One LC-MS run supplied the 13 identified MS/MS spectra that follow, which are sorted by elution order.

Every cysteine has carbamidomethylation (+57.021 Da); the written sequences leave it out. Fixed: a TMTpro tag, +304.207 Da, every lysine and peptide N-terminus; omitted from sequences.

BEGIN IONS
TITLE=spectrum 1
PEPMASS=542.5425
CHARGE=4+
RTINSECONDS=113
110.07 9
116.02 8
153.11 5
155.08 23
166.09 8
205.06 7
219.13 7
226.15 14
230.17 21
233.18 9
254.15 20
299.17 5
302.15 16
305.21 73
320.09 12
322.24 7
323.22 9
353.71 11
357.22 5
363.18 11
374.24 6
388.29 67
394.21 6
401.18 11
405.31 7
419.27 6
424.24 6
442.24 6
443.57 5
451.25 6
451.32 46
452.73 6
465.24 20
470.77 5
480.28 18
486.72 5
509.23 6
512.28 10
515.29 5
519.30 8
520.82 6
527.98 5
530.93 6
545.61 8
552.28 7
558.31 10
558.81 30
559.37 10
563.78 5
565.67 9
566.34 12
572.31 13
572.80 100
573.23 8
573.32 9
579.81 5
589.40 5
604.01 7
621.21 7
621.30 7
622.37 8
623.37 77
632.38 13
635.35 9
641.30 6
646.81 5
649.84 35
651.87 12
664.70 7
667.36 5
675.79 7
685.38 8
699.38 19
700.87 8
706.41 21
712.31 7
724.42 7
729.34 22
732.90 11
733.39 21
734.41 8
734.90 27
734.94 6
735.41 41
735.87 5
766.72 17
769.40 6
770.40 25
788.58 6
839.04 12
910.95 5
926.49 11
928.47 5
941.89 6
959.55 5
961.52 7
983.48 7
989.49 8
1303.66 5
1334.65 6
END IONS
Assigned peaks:
y1: 451.32
y2: 566.34
y3: 623.37
y4: 770.40
y6: 926.49
y7^2+: 512.28
b1: 465.24
b2: 552.28
b3: 712.31
b4^2+: 572.80
b6^2+: 649.84
b7^2+: 699.38
y7-CH4SO: 959.55
y7-CH4SO^2+: 480.28
PGV internal: 254.15
M(+15.99)GD internal: 320.09
PGVM(+15.99) internal: 401.18
PGVM(+15.99)GD internal: 573.23
tag ion: 305.21
Possible identities:
  CSCKPGVM(+15.99)GDK (0.99)
Precursor mass error: -0.4 ppm

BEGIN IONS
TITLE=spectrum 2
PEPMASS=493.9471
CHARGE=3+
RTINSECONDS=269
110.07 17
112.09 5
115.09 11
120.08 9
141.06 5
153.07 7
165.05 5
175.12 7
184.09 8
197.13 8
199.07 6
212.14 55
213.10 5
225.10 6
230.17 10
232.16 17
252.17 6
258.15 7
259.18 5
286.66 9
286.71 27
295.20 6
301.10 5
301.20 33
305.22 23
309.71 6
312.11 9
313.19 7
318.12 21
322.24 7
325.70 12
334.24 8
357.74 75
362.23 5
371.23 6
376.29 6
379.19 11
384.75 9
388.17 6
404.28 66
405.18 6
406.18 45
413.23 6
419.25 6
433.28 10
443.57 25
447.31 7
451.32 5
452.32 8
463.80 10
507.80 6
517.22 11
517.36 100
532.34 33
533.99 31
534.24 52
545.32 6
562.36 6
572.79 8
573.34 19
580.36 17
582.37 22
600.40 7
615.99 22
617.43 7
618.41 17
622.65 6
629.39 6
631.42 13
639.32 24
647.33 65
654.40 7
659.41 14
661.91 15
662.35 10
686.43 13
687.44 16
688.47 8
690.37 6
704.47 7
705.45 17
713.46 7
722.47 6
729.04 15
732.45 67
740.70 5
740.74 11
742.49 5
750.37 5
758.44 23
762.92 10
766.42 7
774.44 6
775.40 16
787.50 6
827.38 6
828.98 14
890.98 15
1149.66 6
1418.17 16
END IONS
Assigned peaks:
y1: 175.12
y3: 406.18
y4: 534.24
y5: 647.33
b1: 404.28
b2: 517.36
b3: 618.41
b4: 705.45
y2-NH3: 318.12
y3-H2O: 388.17
y4-NH3: 517.22
b3-H2O: 600.40
b4-H2O: 687.44
a1: 376.29
LQA internal: 313.19
immonium R-NH3: 112.09
tag ion: 305.22
Possible identities:
  VLTSQLQACR (0.99)
Precursor mass error: -0.3 ppm

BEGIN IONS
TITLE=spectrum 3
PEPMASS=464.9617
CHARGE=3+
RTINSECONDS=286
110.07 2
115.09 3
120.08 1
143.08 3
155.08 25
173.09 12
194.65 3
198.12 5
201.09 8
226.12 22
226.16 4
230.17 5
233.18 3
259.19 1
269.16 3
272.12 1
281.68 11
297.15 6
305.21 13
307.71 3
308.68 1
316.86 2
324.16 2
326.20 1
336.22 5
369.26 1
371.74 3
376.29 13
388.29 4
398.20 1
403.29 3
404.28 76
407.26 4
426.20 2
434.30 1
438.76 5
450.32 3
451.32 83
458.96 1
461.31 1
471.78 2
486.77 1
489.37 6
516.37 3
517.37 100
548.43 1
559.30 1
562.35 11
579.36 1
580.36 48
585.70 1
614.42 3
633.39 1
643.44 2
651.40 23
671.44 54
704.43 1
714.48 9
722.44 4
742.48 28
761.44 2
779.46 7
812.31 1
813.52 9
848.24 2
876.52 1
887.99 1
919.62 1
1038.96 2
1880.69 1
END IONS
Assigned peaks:
y1: 451.32
y1^2+: 226.16
y2: 580.36
y3: 651.40
y3^2+: 326.20
y4: 722.44
y5: 779.46
y6: 876.52
y6^2+: 438.76
b1: 404.28
b2: 517.37
b3: 614.42
b4: 671.44
b5: 742.48
b6: 813.52
y1-NH3: 434.30
y2-H2O: 562.35
y2-H2O^2+: 281.68
y3-H2O: 633.39
y4-H2O: 704.43
y5-H2O: 761.44
a1: 376.29
a2: 489.37
a4: 643.44
a5: 714.48
prec-H2O^3+: 458.96
AA-CO internal: 115.09
AA internal: 143.08
PG internal: 155.08
AE-CO internal: 173.09
AE internal: 201.09
PGA internal: 226.12
AAE internal: 272.12
PGAA internal: 297.15
PGAAE internal: 426.20
tag ion: 305.21
Possible identities:
  VIPGAAEK (0.99)
Precursor mass error: -0.1 ppm

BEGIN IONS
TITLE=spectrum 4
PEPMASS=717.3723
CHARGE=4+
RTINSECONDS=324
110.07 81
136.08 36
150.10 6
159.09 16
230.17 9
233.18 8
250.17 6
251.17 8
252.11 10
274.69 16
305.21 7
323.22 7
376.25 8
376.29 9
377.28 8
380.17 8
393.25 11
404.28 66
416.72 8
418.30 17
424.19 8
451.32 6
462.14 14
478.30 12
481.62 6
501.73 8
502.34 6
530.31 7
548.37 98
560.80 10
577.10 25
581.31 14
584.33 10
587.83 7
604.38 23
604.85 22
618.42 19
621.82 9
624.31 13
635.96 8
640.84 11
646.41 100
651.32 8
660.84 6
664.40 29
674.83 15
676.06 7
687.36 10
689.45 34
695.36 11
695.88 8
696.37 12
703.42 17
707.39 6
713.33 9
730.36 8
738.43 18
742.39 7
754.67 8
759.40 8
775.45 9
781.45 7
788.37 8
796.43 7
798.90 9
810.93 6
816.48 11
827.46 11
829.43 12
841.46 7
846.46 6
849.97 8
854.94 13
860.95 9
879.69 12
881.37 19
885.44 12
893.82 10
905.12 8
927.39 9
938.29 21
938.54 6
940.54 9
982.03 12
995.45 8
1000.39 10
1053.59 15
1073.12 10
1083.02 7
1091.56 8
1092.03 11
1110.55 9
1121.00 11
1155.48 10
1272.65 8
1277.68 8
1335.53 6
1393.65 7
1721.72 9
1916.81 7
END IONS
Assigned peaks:
y1: 451.32
y2: 548.37
y2^2+: 274.69
y7^2+: 624.31
y8^2+: 674.83
b1: 404.28
b3: 664.40
b4: 827.46
b5: 940.54
b9^2+: 695.88
b12^2+: 860.95
b9-NH3^2+: 687.36
a1: 376.29
NHQ internal: 380.17
CWD internal: 462.14
PYYINH internal: 788.37
immonium H: 110.07
immonium Y: 136.08
immonium W: 159.09
tag ion: 305.21
b9^2+ M+1: 696.37
Possible identities:
  VPYYINHQAQTTCWDHPK (0.99)
Precursor mass error: +2.9 ppm

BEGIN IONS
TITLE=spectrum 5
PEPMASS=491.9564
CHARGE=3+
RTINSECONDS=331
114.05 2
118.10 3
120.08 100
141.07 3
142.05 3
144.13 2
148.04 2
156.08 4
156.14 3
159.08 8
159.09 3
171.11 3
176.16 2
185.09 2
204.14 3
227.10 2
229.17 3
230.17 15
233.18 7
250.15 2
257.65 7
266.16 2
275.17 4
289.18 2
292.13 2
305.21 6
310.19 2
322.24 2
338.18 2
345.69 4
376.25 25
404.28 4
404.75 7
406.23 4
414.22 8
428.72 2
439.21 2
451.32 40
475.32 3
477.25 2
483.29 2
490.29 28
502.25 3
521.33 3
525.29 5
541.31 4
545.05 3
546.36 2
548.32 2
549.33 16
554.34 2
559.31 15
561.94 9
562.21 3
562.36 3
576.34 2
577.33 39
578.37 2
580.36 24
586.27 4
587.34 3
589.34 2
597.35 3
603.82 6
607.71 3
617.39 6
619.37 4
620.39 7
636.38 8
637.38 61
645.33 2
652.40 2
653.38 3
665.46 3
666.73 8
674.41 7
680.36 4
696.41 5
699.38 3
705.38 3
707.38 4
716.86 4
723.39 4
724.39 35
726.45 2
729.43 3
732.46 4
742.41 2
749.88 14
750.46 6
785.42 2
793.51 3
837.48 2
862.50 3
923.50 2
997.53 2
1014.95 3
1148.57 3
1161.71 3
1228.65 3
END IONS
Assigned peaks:
y1: 451.32
y2: 580.36
y3: 637.38
y4: 750.46
b1: 376.25
b2: 490.29
b3: 577.33
b4: 724.39
b5: 837.48
y3-H2O: 619.37
y4-H2O: 732.46
b3-H2O: 559.31
a3: 549.33
LG internal: 171.11
immonium F: 120.08
tag ion: 305.21
Possible identities:
  ANSFLGEK (0.99)
Precursor mass error: -0.7 ppm

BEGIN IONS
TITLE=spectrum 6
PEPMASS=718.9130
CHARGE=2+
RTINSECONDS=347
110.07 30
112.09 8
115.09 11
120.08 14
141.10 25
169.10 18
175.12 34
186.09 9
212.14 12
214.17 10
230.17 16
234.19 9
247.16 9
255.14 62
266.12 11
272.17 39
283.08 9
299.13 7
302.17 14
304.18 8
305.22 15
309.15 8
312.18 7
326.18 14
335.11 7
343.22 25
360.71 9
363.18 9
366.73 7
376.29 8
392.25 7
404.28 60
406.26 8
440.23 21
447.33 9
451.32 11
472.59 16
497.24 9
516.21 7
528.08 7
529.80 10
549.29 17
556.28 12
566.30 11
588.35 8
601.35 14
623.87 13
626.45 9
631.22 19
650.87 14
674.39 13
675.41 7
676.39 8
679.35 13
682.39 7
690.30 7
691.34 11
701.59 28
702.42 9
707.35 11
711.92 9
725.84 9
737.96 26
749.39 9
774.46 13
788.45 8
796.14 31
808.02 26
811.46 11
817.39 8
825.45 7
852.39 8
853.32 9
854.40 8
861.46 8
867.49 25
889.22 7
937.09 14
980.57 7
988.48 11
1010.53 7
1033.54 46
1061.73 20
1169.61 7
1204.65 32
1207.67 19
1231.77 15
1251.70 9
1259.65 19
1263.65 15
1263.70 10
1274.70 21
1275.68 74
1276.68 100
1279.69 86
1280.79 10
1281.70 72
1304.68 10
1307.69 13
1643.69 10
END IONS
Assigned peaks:
y1: 175.12
y2: 272.17
y10: 1033.54
b1: 404.28
b6: 867.49
b7: 980.57
y2-NH3: 255.14
y3-NH3: 326.18
y4-NH3: 440.23
a1: 376.29
immonium R-NH3: 112.09
immonium F: 120.08
tag ion: 305.22
Possible identities:
  VASSAFLNAPR (0.99)
Precursor mass error: +0.4 ppm

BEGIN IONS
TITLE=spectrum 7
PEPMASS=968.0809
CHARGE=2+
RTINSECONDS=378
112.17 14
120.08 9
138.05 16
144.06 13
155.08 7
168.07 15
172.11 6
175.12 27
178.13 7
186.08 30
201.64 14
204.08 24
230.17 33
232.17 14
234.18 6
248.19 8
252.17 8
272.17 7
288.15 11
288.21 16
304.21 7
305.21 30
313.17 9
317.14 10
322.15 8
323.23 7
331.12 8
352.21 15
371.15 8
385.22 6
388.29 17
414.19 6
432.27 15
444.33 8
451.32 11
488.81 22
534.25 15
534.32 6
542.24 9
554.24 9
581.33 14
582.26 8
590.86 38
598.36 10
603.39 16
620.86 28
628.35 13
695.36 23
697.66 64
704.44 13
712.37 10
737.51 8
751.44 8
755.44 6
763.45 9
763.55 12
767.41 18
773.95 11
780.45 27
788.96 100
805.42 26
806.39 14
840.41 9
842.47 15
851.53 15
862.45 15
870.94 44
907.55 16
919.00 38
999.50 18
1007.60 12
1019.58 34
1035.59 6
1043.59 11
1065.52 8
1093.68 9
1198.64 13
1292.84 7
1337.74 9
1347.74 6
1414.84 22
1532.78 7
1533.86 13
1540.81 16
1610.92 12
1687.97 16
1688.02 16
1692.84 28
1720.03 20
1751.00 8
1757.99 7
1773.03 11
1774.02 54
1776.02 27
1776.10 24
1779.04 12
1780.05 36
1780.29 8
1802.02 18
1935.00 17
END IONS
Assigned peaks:
y1: 175.12
y2: 288.21
y7: 755.44
y8: 842.47
y11: 1198.64
b1: 737.51
b4: 1093.68
b9^2+: 788.96
b9-NH3^2+: 780.45
tag ion: 305.21
Possible identities:
  KLENSPLGEALR (0.90)
Precursor mass error: +1.4 ppm

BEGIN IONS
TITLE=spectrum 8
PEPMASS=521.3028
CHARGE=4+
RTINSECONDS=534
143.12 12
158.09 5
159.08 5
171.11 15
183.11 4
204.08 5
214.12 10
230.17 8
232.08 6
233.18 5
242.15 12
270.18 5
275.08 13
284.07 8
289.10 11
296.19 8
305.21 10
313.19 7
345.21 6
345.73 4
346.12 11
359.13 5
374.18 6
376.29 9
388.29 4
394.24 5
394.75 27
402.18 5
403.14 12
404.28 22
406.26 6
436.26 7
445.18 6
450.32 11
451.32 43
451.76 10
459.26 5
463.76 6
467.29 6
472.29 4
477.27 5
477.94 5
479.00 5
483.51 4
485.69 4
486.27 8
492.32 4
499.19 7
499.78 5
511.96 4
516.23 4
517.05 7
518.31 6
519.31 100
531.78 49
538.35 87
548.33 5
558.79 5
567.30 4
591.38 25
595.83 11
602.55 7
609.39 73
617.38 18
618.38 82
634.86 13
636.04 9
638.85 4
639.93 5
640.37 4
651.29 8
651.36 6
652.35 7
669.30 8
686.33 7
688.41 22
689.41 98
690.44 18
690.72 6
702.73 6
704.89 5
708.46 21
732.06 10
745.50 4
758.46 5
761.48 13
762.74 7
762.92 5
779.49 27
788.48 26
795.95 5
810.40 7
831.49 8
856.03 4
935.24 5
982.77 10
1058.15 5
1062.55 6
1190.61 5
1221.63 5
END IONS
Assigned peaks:
y1: 451.32
y2: 538.35
y3: 609.39
y4: 708.46
y5: 779.49
b1: 404.28
b2: 519.31
b3: 618.38
b4: 689.41
b5: 788.48
b7: 1062.55
b9: 1190.61
y3-H2O: 591.38
y3-H2O^2+: 296.19
y4-H2O^2+: 345.73
y5-H2O: 761.48
y10-H2O^2+: 638.85
a1: 376.29
VA-CO internal: 143.12
AS internal: 159.08
VA internal: 171.11
CA-CO internal: 204.08
VN internal: 214.12
CA internal: 232.08
AGI internal: 242.15
VAV internal: 270.18
NC internal: 275.08
CAG internal: 289.10
AGIA internal: 313.19
NCA internal: 346.12
CAGI internal: 402.18
NCAG internal: 403.14
AVNC internal: 445.18
tag ion: 305.21
Possible identities:
  VDVAVNCAGIAVASK (0.99)
Precursor mass error: +1.0 ppm

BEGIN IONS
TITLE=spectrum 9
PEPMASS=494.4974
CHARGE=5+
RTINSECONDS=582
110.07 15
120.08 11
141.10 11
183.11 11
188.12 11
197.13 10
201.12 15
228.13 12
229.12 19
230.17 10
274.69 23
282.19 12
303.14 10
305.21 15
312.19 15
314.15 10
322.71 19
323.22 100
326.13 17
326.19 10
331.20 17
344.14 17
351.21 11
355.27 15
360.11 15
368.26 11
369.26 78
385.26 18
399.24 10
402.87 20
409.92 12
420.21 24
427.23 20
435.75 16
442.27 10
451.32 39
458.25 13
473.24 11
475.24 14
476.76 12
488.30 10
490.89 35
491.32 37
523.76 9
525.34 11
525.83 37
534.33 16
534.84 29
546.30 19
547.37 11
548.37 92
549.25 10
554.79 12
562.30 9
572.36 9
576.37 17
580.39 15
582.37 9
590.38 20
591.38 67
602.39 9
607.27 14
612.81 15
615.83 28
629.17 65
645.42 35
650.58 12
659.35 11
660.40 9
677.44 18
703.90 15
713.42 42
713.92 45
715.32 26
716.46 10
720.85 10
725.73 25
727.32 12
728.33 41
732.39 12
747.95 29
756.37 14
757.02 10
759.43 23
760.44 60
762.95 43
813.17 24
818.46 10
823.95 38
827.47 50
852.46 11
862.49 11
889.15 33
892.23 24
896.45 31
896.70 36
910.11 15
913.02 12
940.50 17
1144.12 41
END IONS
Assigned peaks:
y1: 451.32
y2: 548.37
y2^2+: 274.69
y3: 645.42
y3^2+: 323.22
y4: 716.46
b1^2+: 369.26
b3^2+: 491.32
b4^2+: 534.84
b5^2+: 591.38
b7^2+: 713.42
b8^2+: 762.95
b9^2+: 827.47
b4-H2O^2+: 525.83
b5-H2O^2+: 582.37
b9-H2O^2+: 818.46
prec-H2O^5+: 490.89
EDV-H2O internal: 326.13
EDV internal: 344.14
immonium F: 120.08
tag ion: 305.21
b7^2+ M+1: 713.92
Possible identities:
  KPFSIEDVEVAPPK (0.99)
Precursor mass error: -0.1 ppm

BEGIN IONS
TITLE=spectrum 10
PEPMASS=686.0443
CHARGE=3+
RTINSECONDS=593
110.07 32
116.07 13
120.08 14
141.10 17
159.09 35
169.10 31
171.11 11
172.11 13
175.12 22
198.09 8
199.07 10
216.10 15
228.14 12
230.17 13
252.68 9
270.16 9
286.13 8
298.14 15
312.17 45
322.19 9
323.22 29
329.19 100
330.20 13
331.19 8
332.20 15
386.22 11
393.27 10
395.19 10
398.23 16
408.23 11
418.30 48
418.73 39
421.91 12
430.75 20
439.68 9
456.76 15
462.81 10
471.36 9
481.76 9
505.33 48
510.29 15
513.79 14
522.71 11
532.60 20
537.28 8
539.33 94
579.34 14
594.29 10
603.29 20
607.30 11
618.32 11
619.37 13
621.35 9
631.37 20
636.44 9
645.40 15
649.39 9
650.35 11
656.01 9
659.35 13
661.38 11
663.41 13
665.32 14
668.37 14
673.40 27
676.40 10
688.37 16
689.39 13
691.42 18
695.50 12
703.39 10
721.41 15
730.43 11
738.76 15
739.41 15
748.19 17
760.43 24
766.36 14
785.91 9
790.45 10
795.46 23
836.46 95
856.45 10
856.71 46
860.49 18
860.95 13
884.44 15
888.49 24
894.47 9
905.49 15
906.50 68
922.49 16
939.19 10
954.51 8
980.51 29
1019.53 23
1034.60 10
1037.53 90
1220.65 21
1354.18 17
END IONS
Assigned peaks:
y1: 175.12
y3: 329.19
y5: 539.33
y6: 668.37
y7: 739.41
y8: 836.46
y8^2+: 418.73
y10: 980.51
y11: 1037.53
b1: 418.30
b2: 505.33
b3: 691.42
b5: 906.50
b9: 1220.65
y3-NH3: 312.17
y10-H2O^2+: 481.76
y11-H2O: 1019.53
b3-H2O: 673.40
b4-H2O: 760.43
b5-H2O: 888.49
a3: 663.41
PA-CO internal: 141.10
PA internal: 169.10
LG internal: 171.11
SQ-H2O internal: 198.09
SQ internal: 216.10
PAE internal: 298.14
PAEP internal: 395.19
immonium W: 159.09
Possible identities:
  LSWSQLGGSPAEPIPGR (0.99)
Precursor mass error: +1.8 ppm

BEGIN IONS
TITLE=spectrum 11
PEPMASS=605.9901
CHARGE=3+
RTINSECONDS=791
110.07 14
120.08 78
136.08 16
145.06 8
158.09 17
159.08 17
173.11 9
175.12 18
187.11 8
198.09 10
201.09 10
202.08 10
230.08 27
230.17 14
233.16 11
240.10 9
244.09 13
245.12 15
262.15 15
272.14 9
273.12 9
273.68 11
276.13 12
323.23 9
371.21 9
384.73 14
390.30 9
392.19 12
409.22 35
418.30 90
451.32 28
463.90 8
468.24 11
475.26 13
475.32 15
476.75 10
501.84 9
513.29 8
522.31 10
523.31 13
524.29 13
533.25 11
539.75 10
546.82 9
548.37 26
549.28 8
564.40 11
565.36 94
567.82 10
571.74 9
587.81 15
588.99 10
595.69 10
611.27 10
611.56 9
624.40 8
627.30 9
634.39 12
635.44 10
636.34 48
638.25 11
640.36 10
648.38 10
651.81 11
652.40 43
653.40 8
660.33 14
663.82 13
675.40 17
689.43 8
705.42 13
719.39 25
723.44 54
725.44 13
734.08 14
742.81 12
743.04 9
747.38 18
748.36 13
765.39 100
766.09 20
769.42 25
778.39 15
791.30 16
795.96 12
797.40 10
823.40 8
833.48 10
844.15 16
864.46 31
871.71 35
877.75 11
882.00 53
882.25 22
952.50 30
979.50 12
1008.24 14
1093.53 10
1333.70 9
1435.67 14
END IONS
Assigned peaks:
y1: 175.12
y2: 262.15
y3: 409.22
y4: 522.31
y5: 636.34
y6: 765.39
y7: 864.46
y8: 979.50
y9: 1093.53
b1: 418.30
b2: 565.36
b3: 652.40
b4: 723.44
b6: 952.50
y1-NH3: 158.09
y2-NH3: 245.12
y3-NH3: 392.19
y6-H2O: 747.38
y6-NH3: 748.36
b3-H2O: 634.39
b4-H2O: 705.42
a1: 390.30
a3: 624.40
SA internal: 159.08
ND-CO internal: 202.08
ND internal: 230.08
EN internal: 244.09
SAN internal: 273.12
immonium F: 120.08
Possible identities:
  LFSANDVENIFSR (0.99)
Precursor mass error: -0.2 ppm

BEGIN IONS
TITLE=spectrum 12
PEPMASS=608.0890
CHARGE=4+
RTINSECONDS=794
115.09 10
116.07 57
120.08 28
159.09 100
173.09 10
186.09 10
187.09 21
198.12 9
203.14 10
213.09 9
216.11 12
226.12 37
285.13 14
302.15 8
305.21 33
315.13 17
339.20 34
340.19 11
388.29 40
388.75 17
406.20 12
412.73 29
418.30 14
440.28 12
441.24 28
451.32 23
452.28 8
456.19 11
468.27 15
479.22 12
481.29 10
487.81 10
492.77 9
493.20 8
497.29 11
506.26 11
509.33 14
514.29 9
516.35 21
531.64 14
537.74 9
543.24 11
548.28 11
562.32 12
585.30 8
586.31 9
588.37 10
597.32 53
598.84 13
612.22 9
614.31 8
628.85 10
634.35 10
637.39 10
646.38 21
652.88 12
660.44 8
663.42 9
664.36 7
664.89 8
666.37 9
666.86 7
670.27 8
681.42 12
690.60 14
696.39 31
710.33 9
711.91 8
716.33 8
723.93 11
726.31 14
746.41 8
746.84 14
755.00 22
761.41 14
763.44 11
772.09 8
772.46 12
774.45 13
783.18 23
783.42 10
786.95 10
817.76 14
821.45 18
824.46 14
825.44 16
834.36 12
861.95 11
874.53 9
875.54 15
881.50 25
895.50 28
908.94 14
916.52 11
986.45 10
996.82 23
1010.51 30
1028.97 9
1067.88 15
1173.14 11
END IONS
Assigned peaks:
y1: 116.07
y2: 302.15
b1: 468.27
b2: 597.32
b3: 696.39
b4: 824.46
b6: 1010.51
b10^2+: 895.50
a1: 440.28
QGE internal: 315.13
PQL internal: 339.20
FTK-H2O internal: 663.42
FTK internal: 681.42
immonium F: 120.08
immonium W: 159.09
tag ion: 305.21
Possible identities:
  YEVQGEVFTKPQLWP (0.99)
Precursor mass error: -0.8 ppm

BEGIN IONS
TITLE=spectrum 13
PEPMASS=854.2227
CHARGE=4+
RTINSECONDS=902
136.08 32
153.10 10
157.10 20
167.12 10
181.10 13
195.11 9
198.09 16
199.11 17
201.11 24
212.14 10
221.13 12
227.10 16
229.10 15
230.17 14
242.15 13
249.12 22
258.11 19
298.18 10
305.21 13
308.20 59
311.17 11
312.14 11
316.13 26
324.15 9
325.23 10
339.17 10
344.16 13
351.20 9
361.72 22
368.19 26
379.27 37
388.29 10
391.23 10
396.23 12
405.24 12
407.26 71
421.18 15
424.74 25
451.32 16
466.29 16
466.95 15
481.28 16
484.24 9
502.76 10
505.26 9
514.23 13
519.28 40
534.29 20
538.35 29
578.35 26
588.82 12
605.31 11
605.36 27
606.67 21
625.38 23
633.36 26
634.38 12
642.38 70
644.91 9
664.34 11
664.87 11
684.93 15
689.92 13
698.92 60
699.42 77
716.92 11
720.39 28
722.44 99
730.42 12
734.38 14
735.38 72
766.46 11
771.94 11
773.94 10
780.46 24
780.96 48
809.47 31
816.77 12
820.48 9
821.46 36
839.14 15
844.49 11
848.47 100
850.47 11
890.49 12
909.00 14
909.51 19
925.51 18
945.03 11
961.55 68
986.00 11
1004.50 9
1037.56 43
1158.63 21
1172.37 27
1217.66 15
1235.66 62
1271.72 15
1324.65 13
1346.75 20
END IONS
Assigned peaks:
y1: 451.32
y2: 538.35
y3: 625.38
y4: 722.44
y4^2+: 361.72
y5: 809.47
y5^2+: 405.24
y7: 1037.56
y7^2+: 519.28
y9: 1235.66
y13^2+: 821.46
b3: 664.34
b4: 735.38
b5: 848.47
b6: 961.55
b10: 1346.75
y5-H2O^2+: 396.23
y9-H2O: 1217.66
y15-H2O^2+: 925.51
b8-H2O: 1158.63
b9-H2O: 1271.72
a5: 820.48
ISP internal: 298.18
PPL internal: 308.20
PMS internal: 316.13
PEP internal: 324.15
PPLV internal: 407.26
PTPMS internal: 514.23
PEPPL internal: 534.29
PPLVPT internal: 605.36
PEPPLV internal: 633.36
tag ion: 305.21
Possible identities:
  ETEALLQSIGISPEPPLVPTPMSPSSK (0.99)
Precursor mass error: -1.3 ppm

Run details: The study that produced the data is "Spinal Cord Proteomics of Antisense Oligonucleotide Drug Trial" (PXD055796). Material from Homo sapiens was analysed. The sample: run type: fraction series; material: spinal cord tissue; extract: high-pH reversed-phase peptide fraction; fraction: 06. The peptides result from digestion with trypsin. MS2 spectra: HCD, acquired on Orbitrap Astral.